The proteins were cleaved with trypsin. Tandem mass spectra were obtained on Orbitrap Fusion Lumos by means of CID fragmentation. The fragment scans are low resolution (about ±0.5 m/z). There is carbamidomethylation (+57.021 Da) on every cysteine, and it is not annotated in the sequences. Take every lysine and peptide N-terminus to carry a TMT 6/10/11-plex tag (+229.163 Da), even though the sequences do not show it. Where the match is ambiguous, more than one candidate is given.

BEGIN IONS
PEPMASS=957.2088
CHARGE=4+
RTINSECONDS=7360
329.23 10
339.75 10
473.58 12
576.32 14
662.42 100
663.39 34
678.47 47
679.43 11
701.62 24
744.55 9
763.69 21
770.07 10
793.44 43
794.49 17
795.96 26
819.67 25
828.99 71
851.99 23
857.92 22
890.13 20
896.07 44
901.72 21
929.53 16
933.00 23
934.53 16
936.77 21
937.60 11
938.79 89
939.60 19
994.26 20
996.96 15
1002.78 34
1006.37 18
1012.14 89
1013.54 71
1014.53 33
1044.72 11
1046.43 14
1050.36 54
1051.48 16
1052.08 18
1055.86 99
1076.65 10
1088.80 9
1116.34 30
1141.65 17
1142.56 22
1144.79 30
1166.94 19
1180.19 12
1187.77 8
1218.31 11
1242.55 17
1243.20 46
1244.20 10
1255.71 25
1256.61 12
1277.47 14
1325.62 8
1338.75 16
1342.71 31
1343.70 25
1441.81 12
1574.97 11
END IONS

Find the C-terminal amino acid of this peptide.
Residue: arginine (R).

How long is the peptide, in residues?
31 residues.

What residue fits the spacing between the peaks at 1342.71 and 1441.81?
The gap equals 99.10 and corresponds to valine (V), which has a residue mass of 99.07.

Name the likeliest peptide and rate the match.
VPHDPVALEEHFRDDDEGPVSNQGYMPYLNR [99%]

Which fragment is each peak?
* 329.23 = b1
* 339.75 = b4++
* 473.58 = b7++
* 662.42 = y5
* 663.39 = y5 iso1
* 678.47 = b4
* 679.43 = b4 iso1
* 701.62 = b16+++
* 744.55 = b17+++
* 763.69 = b18+++
* 770.07 = y13++
* 793.44 = y6
* 794.49 = y6 iso1
* 795.96 = b19+++
* 828.99 = b20+++
* 857.92 = b21+++
* 896.07 = b22+++
* 936.77 = b14++
* 938.79 = b23+++
* 994.26 = b15++
* 1013.54 = y8
* 1014.53 = y8 iso1
* 1050.36 = y27+++
* 1055.86 = b26+++
* 1088.80 = y28+++
* 1116.34 = b17++
* 1141.65 = y9
* 1142.56 = b28+++
* 1144.79 = b18++
* 1166.94 = y30+++
* 1180.19 = b29+++
* 1187.77 = b9
* 1218.31 = b30+++
* 1242.55 = b20++
* 1255.71 = y10 or y21++
* 1325.62 = y11-NH3
* 1342.71 = y11
* 1343.70 = y11 iso1
* 1441.81 = y12
* 1574.97 = y27++

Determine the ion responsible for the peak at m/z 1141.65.
It is y9 at m/z 1141.65: the last 9 residues (QGYMPYLNR), charge 1+.